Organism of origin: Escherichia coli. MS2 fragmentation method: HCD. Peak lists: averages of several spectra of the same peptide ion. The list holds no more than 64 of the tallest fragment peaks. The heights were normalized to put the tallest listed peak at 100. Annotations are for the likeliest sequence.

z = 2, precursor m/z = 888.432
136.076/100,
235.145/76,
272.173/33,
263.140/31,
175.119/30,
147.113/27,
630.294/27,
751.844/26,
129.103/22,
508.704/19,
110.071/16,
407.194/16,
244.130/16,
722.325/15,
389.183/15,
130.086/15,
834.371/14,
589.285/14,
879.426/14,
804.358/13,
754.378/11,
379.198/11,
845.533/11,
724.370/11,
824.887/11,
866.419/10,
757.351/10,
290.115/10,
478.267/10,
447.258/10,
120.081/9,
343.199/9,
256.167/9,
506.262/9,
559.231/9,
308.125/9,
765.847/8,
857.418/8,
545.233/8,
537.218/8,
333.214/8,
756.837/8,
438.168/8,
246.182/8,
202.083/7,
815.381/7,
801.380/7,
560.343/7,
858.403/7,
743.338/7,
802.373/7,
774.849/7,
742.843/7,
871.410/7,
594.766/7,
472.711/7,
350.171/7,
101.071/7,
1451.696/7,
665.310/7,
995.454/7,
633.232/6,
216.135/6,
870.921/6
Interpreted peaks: y1 = 147.113, y2 = 246.182, y3 = 333.214, y4 = 447.258, y5 = 560.343, b2 = 263.140, b3 = 350.171, b4 = 407.194, b5 = 506.262, y1-18 = 129.103, y1-17 = 130.086, b4-18 = 389.183, a2 = 235.145, a4 = 379.198, a5 = 478.267, precursor-18(2+) = 879.426, internal SGV = 244.130, internal GVV = 256.167, internal YSG-18 = 290.115, internal YSG = 308.125, internal SGVV = 343.199, imm Y = 136.076
Putative IDs: {"VYSGVVNSGDTVLNSVK with a potassium ion in place of a proton (+37.956 Da); the site is not settled": "high"}
Species: Escherichia coli